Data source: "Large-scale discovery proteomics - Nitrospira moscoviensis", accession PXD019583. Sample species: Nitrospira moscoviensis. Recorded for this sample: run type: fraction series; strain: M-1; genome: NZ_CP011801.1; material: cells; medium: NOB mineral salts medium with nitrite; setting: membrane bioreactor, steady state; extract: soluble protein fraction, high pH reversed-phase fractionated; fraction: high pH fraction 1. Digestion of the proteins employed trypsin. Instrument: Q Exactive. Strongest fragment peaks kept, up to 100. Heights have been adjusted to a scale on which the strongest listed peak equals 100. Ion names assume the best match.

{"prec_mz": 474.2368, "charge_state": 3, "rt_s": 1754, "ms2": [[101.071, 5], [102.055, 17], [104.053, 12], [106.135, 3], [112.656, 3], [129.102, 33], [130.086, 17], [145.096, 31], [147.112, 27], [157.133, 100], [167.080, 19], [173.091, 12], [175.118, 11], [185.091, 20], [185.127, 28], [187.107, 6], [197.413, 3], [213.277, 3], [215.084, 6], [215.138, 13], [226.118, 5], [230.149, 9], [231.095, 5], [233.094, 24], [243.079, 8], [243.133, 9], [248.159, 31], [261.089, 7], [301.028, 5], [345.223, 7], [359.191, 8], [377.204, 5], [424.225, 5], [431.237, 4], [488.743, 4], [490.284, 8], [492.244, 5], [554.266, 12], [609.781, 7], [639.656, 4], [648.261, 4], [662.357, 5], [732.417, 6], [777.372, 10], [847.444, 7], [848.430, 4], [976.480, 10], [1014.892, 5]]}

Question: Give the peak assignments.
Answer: 157.133 is a2+, 129.102 is y1-H2O+, 248.159 is y2+, 185.127 is b2+, 147.112 is y1+, 233.094 is int EM-CO, 102.055 is imm E, 130.086 is y1-NH3+, 215.138 is int LE-CO, 104.053 is imm M, 554.266 is y9++, 976.480 is y8+, 230.149 is y2-H2O+, 243.133 is int LE, 243.079 is int EM-H2O, 359.191 is y3-H2O+, 490.284 is y4+, 609.781 is y10-H2O++, 847.444 is y7+, 261.089 is int EM, 732.417 is y6+, 424.225 is y7++, 377.204 is y3+, 231.095 is int ET, 488.743 is y8++

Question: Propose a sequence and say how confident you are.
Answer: ALEMEDNKLETK (99%)

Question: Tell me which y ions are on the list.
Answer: y1, y2, y3, y4, y6, y7, y8 and y9.